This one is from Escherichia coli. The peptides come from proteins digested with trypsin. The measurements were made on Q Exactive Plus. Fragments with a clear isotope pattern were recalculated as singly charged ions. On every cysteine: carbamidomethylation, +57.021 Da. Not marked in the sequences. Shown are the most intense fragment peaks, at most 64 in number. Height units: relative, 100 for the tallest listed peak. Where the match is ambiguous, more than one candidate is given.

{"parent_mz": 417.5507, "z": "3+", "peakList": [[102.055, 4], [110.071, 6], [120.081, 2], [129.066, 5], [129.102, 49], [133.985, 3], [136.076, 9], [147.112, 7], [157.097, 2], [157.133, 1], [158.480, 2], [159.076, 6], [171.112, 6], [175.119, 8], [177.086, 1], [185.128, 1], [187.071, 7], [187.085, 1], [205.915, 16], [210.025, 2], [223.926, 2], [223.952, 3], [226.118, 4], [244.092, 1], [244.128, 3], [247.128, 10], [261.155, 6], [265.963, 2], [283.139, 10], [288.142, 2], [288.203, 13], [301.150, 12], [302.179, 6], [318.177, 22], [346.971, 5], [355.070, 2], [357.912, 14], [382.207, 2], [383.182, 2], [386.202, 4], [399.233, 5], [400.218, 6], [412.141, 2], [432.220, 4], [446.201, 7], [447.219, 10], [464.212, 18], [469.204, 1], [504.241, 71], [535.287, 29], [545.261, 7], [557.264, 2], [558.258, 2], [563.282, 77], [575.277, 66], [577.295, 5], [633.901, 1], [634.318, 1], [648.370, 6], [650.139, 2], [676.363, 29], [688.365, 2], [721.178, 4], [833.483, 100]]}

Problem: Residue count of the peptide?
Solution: Residues: 12.

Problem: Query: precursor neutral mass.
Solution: A neutral mass of 1249.630 Da follows from (m/z − 1.00728) × 3.

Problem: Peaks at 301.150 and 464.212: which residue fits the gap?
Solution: Between the peaks lies a gap of 163.062, matching tyrosine (Y), for which the residue mass is 163.063.

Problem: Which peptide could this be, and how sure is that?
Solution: DGKYVLAGEGNK - 0.99

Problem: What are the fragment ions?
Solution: 102.055 [imm(E)]; 129.066 [int AG]; 129.102 [y1-H2O]; 136.076 [imm(Y)]; 147.112 [y1]; 157.133 [int LA-CO]; 159.076 [int GE-CO]; 185.128 [int LA]; 187.071 [int GE]; 244.092 [int GEG]; 244.128 [y2-NH3]; 261.155 [y2]; 283.139 [b3-H2O]; 288.142 [y6²⁺]; 301.150 [b3]; 318.177 [y3]; 446.201 [b4-H2O]; 447.219 [y4]; 464.212 [b4]; 504.241 [y5]; 535.287 [a5]; 557.264 [y6-H2O]; 563.282 [b5]; 575.277 [y6]; 648.370 [a6]; 676.363 [b6]; 688.365 [y7]

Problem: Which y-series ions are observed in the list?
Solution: y1, y2, y3, y4, y5, y6 and y7.

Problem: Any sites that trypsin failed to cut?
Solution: Number missed: 1, directly after K3.

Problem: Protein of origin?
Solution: Enolase (eno, P0A6Q1), residues 255 to 266.